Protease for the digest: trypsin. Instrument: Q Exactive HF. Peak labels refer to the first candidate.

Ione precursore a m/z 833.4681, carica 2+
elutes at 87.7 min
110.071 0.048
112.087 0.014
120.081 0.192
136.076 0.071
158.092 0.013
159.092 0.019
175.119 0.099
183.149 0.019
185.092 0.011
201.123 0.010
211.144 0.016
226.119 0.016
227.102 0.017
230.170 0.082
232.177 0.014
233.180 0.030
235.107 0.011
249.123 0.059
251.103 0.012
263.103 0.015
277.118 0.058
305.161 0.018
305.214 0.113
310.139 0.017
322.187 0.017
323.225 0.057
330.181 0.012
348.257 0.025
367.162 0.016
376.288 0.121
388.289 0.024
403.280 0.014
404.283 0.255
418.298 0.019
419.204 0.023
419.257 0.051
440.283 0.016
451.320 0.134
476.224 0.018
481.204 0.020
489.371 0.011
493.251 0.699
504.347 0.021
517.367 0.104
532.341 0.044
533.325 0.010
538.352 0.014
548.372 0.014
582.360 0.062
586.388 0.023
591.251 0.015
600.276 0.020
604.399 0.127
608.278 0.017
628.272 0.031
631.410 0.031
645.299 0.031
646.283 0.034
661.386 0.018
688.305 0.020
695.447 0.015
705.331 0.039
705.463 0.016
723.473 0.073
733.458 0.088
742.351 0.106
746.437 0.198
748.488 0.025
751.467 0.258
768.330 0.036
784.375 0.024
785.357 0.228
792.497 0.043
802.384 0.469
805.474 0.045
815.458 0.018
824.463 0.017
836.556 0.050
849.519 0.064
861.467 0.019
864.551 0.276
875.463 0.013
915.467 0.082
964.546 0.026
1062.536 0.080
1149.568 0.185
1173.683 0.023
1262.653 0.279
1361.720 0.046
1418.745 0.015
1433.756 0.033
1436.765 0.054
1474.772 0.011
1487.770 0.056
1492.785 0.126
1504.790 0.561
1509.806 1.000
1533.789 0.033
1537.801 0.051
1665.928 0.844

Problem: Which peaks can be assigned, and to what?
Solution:
y1 175.12
y2 322.19
y4 493.25
y5 608.28
y6 705.33
y7 802.38
y8 915.47
y9 1062.54
y10 1149.57
y11 1262.65
b1 404.28
b2 517.37
b3 604.40
b4 751.47
b5 864.55
b8 1173.68
y1-NH3 158.09
y2-NH3 305.16
y3-NH3 419.20
y4-NH3 476.22
y5-NH3 591.25
y6-NH3 688.31
y7-H2O 784.38
y7-NH3 785.36
b3-H2O 586.39
b4-H2O 733.46
a1 376.29
a2 489.37
a4 723.47
a5 836.56
parent-H2O²⁺ 824.46
parent 1665.93
int. IP-CO 183.15
int. LS 201.12
int. IP 211.14
int. SF 235.11
int. PPD 310.14
int. PPDG 367.16
int. PPDGN 481.20
int. PPDGNF 628.27
immonium R-NH3 112.09
immonium F 120.08
tag ion 305.21

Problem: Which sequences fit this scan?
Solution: (tmtpro)-VLSFIPPDGNFR (0.99)

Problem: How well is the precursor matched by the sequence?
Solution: Calc. m/z 833.4678, error +0.3 ppm.

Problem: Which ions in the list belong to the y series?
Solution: y1, y2, y4, y5, y6, y7, y8, y9, y10 and y11.

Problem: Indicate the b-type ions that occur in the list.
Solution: b1, b2, b3, b4, b5 and b8.